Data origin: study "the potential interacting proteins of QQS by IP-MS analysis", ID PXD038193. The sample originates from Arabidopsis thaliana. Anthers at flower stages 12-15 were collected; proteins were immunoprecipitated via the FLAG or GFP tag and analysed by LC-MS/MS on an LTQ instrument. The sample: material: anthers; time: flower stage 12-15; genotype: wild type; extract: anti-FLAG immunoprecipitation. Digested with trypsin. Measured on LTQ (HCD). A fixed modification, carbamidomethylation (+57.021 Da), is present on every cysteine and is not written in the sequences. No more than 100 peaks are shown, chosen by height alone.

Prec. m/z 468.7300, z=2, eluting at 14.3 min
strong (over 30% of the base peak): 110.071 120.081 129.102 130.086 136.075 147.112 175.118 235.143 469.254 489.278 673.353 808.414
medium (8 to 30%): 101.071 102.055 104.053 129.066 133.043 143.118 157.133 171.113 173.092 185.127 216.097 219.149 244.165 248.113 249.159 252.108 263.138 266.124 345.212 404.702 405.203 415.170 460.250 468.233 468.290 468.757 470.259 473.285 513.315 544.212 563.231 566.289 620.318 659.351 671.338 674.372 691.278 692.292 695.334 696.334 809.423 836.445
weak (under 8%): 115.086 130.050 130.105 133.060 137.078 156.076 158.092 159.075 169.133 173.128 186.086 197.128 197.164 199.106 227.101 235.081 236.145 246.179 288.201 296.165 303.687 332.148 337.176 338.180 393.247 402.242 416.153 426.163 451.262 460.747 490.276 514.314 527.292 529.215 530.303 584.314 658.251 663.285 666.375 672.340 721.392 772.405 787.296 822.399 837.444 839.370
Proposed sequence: GAHYDFVK
Match probability: 98%
Alternatives: n/a
Modifications: none
Precursor error: -5.0 ppm
Share of listed intensity explained: 36%
Backbone bonds with an ion: 5 of 7
Observed mass: 935.445 Da
Marked peaks:
m/z 101.071: a(2)
m/z 110.071: H immonium
m/z 120.081: F immonium
m/z 129.066: b(2)
m/z 129.102: y(1)-H2O
m/z 130.086: y(1)-NH3
m/z 130.105: y(1)-H2O+i
m/z 136.075: Y immonium
m/z 137.078: Y immonium+i
m/z 147.112: y(1)
m/z 246.179: y(2)
m/z 248.113: b(3)-H2O
m/z 266.124: b(3)
m/z 393.247: y(3)
m/z 404.702: y(6)^2
m/z 405.203: y(6)^2+i
m/z 416.153: internal HYD
m/z 426.163: internal YDF
m/z 544.212: b(5)
m/z 663.285: a(6)
m/z 671.338: y(5)
m/z 672.340: y(5)+i
m/z 691.278: b(6)